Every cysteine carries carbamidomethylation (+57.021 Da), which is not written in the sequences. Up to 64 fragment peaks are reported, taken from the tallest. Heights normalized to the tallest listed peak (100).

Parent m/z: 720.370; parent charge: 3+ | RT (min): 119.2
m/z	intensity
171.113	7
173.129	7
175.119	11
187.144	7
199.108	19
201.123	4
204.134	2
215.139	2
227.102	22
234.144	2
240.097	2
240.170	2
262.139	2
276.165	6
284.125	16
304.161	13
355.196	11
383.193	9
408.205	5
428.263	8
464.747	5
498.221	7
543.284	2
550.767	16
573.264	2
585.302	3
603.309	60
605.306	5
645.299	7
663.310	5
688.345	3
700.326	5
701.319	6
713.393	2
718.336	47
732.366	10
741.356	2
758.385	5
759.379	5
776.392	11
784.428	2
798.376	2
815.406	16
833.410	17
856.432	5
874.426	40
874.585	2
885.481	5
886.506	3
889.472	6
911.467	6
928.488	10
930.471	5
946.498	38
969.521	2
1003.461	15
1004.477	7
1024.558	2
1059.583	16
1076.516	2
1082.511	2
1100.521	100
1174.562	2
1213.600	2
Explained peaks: 175.12 (y1 +R) | 304.16 (y2 +E) | 603.31 (y5 +GIE) | 718.34 (y6 +N[Deamidated]) | 874.43 (y8 +GV) | 1003.46 (y9 +E) | 1100.52 (y10 +P) | 550.77 (y10++) | 1213.60 (y11 +I) | 171.11 (b2 +AV) | 585.30 (b6) | 732.37 (b7 +F) | 833.41 (b8 +T) | 946.50 (b9 +L) | 1059.58 (b10 +I) | 700.33 (y6-H2O) | 1082.51 (y10-H2O) | 815.41 (b8-H2O) | 408.21 (b8-H2O++) | 464.75 (b9-H2O++) | 187.14 (int TL-CO) | 199.11 (int PE-CO) | 215.14 (int TL) | 227.10 (int PE) | 284.13 (int PEG) | 383.19 (int PEGV) | 498.22 (int PEGVN[Deamidated])
Proposed sequence: AVGKDNFTLIPEGVN[Deamidated]GIEER - almost certain, 99%
Modifications: deamidation on N15
Molecular formula: C94H151N25O33
Intensity explained: 76%
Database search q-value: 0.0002
Precursor neutral mass: 2158.088 Da
Stretches of unproven order: A1-V2, G3-N6, G13-V14, G16-E18

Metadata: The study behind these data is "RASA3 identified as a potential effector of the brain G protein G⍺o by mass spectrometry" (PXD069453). Sample source (organism): Mus musculus. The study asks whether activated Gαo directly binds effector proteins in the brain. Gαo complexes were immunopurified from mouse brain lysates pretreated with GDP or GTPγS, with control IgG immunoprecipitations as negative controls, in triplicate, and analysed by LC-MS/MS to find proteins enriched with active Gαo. Recorded for this sample: material: whole brain lysate immunoprecipitate; treatment: anti-Gαo IP, GDP; dose: 100 µM nucleotide; extract: gel plug in-gel tryptic digest. Protease for the digest: trypsin. Precursors were fragmented using HCD; instrument: Q Exactive Plus.